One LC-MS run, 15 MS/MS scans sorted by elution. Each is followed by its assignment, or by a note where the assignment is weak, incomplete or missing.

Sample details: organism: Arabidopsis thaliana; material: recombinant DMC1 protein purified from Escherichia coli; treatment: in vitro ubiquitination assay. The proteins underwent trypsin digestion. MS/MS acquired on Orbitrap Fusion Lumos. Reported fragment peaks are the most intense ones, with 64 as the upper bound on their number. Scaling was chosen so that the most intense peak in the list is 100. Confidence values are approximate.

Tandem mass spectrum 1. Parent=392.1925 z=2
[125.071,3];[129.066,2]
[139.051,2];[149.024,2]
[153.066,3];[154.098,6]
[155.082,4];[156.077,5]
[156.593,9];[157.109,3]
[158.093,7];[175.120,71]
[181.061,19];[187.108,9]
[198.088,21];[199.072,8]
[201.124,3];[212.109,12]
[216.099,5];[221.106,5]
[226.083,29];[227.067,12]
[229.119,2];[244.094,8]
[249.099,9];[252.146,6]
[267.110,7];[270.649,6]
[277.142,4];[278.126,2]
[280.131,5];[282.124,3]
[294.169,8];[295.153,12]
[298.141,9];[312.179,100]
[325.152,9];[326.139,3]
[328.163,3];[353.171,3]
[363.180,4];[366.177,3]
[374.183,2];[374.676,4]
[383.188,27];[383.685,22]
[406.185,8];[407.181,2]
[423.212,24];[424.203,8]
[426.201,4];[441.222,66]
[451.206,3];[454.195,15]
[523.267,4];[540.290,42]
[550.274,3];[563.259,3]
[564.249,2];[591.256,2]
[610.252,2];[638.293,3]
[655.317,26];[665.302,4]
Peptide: not identified
Precursor neutral mass: 782.370 Da

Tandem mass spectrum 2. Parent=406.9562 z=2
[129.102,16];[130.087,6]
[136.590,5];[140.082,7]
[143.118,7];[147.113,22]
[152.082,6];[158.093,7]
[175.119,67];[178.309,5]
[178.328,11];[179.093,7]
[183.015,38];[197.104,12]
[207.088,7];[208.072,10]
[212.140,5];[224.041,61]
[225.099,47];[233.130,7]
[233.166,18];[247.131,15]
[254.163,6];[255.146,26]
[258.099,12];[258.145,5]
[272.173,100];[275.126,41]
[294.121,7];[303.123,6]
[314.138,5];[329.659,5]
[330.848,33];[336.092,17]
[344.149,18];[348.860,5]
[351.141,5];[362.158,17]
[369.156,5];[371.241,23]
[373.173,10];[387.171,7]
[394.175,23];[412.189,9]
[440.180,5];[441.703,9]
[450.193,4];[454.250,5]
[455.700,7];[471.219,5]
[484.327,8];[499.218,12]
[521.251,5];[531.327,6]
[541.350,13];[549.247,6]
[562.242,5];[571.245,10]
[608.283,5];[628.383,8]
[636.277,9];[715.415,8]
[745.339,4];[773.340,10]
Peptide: none found
Precursor neutral mass: 811.898 Da

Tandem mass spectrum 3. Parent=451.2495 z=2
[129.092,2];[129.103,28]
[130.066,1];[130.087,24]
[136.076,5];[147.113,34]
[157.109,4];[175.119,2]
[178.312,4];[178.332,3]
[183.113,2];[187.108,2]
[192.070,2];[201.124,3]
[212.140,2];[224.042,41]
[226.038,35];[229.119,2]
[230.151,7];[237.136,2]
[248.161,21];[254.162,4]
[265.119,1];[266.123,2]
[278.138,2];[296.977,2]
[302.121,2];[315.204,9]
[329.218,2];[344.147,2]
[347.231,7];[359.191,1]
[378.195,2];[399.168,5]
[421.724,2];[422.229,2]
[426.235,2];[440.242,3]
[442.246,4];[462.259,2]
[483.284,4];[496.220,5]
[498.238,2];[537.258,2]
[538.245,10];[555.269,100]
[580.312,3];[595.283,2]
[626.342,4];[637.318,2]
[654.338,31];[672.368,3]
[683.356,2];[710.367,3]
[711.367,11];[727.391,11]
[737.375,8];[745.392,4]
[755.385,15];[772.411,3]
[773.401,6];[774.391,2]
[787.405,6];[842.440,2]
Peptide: unidentified
Precursor neutral mass: 900.484 Da

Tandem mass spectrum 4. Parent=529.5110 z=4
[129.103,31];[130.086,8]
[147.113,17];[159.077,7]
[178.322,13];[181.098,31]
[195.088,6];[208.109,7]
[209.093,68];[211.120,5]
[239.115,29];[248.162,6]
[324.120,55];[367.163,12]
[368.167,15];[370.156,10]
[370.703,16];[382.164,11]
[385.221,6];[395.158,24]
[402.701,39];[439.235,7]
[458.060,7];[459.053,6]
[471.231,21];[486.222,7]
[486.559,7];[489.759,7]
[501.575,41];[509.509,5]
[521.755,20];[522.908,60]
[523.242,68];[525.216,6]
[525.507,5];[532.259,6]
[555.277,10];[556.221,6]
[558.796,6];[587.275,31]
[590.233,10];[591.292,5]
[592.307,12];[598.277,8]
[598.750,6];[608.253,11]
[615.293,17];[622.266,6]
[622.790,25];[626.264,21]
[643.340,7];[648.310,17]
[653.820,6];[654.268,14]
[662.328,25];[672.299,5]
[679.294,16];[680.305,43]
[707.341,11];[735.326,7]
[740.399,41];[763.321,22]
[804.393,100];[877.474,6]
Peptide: KLQEAGIHTC[+71.0371]NGLM[+15.9949]M[+15.9949]HTK
Match confidence: 0.90
Precursor neutral mass: 2114.015 Da
Residues the ladder does not order: K1-G12
Matched peaks:
129.10: y1-H2O
130.09: y1-NH3
147.11: y1
248.16: y2
385.22: y3
532.26: y4
615.29: y5-CH4SO
653.82: b12-NH3^2
662.33: b12^2
679.29: y5

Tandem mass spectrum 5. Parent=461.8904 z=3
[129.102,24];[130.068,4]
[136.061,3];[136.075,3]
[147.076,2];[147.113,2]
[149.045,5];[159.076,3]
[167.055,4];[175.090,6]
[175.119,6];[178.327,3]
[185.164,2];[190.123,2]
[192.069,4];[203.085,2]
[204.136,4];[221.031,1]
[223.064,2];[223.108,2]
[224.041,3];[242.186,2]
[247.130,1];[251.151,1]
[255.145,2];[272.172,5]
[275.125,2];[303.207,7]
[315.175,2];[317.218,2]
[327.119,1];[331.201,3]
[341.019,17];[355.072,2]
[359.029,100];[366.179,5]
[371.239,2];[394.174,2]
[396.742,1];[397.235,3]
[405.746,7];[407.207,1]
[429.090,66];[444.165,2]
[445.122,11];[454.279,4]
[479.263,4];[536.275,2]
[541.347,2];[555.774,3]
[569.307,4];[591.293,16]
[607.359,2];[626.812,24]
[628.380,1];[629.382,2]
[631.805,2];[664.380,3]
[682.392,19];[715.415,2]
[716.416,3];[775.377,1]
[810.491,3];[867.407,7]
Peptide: MAASRPYAETMR
Match confidence: 0.80
Also possible: another sequence or form - 0.20
Precursor neutral mass: 1382.649 Da
Matched peaks:
136.08: imm(Y)
175.09: a2
175.12: y1
203.09: b2
407.21: y3
555.77: y9^2
591.29: y10^2
626.81: y11^2
867.41: y7
Apparently also in the isolation window: LKLDHLGK (2+), giving y1 147.11, y2 204.14, b2 242.19, y3 317.22, y4 454.28, y5 569.31, b5 607.36, y6 682.39, y7 810.49

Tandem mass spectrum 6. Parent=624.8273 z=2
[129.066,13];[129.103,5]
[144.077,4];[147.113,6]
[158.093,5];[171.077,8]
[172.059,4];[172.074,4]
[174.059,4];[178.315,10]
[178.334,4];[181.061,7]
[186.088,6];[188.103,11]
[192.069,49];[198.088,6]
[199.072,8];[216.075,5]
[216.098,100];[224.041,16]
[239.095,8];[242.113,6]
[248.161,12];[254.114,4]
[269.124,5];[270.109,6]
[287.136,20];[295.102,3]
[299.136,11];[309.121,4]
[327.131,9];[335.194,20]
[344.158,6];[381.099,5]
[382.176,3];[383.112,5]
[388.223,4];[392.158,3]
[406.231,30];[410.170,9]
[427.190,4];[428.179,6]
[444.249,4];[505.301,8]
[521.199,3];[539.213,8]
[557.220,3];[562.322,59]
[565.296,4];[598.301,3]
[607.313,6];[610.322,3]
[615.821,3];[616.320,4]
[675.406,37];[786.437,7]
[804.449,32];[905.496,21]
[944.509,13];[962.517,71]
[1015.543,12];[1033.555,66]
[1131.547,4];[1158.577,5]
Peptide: unknown
Precursor neutral mass: 1247.640 Da

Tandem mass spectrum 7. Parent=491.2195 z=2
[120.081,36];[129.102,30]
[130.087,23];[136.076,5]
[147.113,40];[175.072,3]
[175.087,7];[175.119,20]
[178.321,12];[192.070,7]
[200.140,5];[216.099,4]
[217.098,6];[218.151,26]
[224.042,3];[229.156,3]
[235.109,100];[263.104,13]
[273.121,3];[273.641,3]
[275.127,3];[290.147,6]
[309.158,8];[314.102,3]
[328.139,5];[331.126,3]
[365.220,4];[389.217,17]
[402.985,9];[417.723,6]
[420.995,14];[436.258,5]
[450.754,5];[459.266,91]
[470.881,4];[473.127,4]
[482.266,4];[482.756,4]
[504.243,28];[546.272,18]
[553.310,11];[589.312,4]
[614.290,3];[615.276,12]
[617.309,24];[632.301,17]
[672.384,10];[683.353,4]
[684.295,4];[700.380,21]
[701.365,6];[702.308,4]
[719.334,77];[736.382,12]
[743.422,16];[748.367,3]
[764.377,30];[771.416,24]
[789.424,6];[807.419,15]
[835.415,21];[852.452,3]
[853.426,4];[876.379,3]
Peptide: DFSQDVDR
Match confidence: 0.98
Precursor neutral mass: 980.424 Da
Residues the ladder does not order: D1-F2
Matched peaks:
120.08: imm(F)
175.12: y1
235.11: a2
263.10: b2
273.12: y2-NH3
290.15: y2
331.13: SQD internal
389.22: y3
504.24: y4
614.29: y5-H2O
615.28: y5-NH3
632.30: y5
702.31: y6-NH3
719.33: y6

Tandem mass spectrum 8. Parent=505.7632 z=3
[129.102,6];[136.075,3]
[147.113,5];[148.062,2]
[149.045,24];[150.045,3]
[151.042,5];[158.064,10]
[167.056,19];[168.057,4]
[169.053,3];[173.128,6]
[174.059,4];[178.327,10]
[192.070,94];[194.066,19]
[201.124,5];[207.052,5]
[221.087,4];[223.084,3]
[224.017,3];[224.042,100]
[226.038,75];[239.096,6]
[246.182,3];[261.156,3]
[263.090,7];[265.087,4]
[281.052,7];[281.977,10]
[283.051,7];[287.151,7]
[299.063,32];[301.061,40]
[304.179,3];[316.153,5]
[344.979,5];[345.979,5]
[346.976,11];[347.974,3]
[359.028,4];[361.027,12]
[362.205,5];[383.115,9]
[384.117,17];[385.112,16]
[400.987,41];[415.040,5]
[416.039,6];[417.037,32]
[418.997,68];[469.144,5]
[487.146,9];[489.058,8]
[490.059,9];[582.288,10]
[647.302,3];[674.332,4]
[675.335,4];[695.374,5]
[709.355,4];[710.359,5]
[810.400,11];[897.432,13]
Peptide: no reliable match
Precursor neutral mass: 1514.268 Da

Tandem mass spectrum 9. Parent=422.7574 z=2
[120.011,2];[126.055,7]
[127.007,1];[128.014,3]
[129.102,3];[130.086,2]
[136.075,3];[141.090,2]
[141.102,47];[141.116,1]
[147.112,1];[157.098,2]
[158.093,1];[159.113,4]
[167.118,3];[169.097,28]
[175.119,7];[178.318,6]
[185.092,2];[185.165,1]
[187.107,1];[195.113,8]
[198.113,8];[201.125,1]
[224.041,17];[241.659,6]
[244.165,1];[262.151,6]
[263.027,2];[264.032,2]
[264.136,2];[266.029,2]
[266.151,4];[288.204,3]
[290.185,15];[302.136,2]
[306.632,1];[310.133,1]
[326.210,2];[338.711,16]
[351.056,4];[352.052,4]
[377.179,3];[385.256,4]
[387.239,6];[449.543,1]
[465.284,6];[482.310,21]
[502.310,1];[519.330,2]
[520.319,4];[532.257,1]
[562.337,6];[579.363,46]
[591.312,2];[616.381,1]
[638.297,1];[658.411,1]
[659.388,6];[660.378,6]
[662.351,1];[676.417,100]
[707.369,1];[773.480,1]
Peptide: APPPIPPR
Match confidence: 0.25
Also possible: APPIPPPR - 0.10; APPLPPPR - 0.10; another sequence or form - 0.55
Precursor neutral mass: 843.500 Da
Matched peaks under the best match:
141.10: a2
158.09: y1-NH3
167.12: PP-CO internal
169.10: b2
175.12: y1
195.11: PP internal
241.66: y4^2
266.15: b3
290.19: y5^2
338.71: y6^2
387.24: y7^2
465.28: y4-NH3
482.31: y4
562.34: y5-NH3
579.36: y5
659.39: y6-NH3
676.42: y6

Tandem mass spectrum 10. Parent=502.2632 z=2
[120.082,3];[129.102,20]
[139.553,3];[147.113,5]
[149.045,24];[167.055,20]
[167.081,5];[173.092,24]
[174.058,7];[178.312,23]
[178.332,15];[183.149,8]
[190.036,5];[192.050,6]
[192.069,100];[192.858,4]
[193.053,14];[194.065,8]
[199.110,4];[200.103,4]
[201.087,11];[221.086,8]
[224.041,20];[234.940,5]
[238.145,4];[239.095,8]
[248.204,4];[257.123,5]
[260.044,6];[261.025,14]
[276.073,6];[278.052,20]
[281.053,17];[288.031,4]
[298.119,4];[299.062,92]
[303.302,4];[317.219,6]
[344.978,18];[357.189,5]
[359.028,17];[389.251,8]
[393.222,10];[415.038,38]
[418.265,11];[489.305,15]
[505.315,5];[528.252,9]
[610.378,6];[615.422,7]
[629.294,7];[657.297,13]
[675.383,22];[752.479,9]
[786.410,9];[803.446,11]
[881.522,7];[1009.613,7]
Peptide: AEQWATGLK
Match confidence: 0.90
Precursor neutral mass: 1002.512 Da
Residues the ladder does not order: A1-E2, G7-L8
Matched peaks:
129.10: y1-H2O
147.11: y1
173.09: a2
201.09: b2
317.22: y3
393.22: y7-H2O^2
418.27: y4
489.31: y5
675.38: y6
786.41: y7-NH3
803.45: y7

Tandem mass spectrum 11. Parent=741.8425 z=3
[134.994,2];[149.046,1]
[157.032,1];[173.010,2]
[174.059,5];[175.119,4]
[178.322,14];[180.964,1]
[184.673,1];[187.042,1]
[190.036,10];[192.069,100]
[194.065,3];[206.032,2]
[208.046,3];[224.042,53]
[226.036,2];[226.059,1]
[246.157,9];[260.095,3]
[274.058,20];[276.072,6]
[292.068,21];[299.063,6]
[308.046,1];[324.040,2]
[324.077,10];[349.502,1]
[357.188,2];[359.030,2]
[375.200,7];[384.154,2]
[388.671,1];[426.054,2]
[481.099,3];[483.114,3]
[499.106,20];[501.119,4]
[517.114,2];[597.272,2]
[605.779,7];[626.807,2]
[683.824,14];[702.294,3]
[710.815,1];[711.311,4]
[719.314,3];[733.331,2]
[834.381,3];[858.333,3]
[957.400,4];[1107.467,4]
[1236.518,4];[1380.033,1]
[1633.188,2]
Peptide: no confident match
Precursor neutral mass: 2222.506 Da

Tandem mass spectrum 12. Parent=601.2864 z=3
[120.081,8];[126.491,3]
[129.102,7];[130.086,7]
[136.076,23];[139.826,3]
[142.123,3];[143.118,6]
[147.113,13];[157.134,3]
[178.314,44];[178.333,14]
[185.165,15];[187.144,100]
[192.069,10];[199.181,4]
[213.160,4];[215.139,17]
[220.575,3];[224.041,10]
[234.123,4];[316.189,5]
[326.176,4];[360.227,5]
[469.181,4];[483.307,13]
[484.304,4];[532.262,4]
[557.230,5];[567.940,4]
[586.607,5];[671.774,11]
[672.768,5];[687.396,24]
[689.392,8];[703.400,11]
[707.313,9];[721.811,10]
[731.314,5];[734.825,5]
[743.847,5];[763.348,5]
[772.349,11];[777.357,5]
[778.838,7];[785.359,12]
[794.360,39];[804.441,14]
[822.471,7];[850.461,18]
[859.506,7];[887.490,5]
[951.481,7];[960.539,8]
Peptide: unassigned
Precursor neutral mass: 1800.837 Da

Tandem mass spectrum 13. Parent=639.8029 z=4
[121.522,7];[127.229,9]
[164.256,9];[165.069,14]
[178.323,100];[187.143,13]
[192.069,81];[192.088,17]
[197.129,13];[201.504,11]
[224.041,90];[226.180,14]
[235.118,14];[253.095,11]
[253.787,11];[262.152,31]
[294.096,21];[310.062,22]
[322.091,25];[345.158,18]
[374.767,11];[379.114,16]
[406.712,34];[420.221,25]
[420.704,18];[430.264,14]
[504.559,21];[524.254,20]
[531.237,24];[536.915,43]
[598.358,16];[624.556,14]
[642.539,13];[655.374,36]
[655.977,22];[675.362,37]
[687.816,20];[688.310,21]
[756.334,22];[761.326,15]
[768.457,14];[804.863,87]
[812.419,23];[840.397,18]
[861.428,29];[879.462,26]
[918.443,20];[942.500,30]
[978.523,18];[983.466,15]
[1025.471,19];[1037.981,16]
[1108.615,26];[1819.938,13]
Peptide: M[+15.9949]C[+71.0371]GLVMLLPHGYEGQGPEHSSAR
Match confidence: 0.90
Precursor neutral mass: 2555.182 Da
Residues the ladder does not order: M1-C2, L4-V5, M6-L8, G11-E13, G14-Q15, G16-H19, S20-R23
Matched peaks:
294.10: a2
322.09: b2
345.16: C[+71.0371]GL internal
379.11: b3
420.22: y4
420.70: y8^2
504.56: y14^3
536.92: y15^3
655.98: y18^3
687.82: y13^2
756.33: y14^2
804.86: y15^2
840.40: y8
983.47: y18^2
1025.47: y10

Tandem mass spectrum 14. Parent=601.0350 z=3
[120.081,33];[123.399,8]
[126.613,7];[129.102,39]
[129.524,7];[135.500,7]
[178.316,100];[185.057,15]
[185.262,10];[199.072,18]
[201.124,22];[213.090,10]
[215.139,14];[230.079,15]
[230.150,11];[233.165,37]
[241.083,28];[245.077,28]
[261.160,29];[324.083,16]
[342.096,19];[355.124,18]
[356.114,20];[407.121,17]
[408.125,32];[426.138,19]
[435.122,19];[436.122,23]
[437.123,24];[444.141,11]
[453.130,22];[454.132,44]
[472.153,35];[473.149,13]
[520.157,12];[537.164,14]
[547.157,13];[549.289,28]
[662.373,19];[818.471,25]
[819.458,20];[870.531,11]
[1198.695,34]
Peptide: LFLTKPLGIGVLTTAEK
Match confidence: 0.85
Also possible: another sequence or form - 0.15
Precursor neutral mass: 1800.083 Da
Residues the ladder does not order: L1-F2, L3-K5, P6-G8, G10-V11, T13-K17
Matched peaks:
120.08: imm(F)
129.10: y1-H2O
233.17: a2
261.16: b2
549.29: y5
662.37: y6
818.47: y8
870.53: b8
1198.70: y12

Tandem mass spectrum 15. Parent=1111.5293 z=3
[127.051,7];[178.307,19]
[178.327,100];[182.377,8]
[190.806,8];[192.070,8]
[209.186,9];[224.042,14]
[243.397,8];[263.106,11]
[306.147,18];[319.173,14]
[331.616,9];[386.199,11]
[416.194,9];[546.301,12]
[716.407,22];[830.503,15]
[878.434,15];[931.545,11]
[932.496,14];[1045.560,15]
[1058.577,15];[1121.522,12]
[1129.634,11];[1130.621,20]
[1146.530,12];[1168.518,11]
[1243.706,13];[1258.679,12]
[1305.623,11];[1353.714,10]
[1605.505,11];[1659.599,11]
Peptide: unidentified
Precursor neutral mass: 3331.566 Da